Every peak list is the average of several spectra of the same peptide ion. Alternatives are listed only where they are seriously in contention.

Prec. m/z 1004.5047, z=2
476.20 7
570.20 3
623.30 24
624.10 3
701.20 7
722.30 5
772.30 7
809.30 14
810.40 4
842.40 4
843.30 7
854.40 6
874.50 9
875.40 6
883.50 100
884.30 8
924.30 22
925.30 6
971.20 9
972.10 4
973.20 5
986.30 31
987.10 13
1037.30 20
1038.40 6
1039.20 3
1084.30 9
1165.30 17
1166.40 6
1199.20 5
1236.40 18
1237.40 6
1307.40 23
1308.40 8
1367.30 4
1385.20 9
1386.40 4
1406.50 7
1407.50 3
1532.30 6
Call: IEPDFVAAQLDSVFSDVR
Estimated probability: 99%
Chemical formula: C90H138N22O30
Calculated monoisotopic mass: 2006.9949 Da
Matched intensity: 80%
Cleavages seen: 11 of 17
Protein's organism: Escherichia coli
Order not fixed by the main ion series: I1-E2, P3-F5, S15-R18
Marked peaks:
mz,ion
476.20,y4
623.30,y5
722.30,y6
809.30,y7
924.30,y8
1037.30,y9
1165.30,y10
1236.40,y11
1307.40,y12
1406.50,y13
883.50,y16^2+
701.20,b6
772.30,b7
843.30,b8
971.20,b9
1084.30,b10
1199.20,b11
1385.20,b13
874.50,y16-18^2+
1367.30,b13-18
810.40,y7 M+1
925.30,y8 M+1
972.10,b9 M+1
1038.40,y9 M+1
1166.40,y10 M+1
1237.40,y11 M+1
1308.40,y12 M+1
1407.50,y13 M+1

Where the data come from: Sampled organism(s): Escherichia coli. Fragmentation | CID. Expect fragment mass errors of up to 0.5 m/z.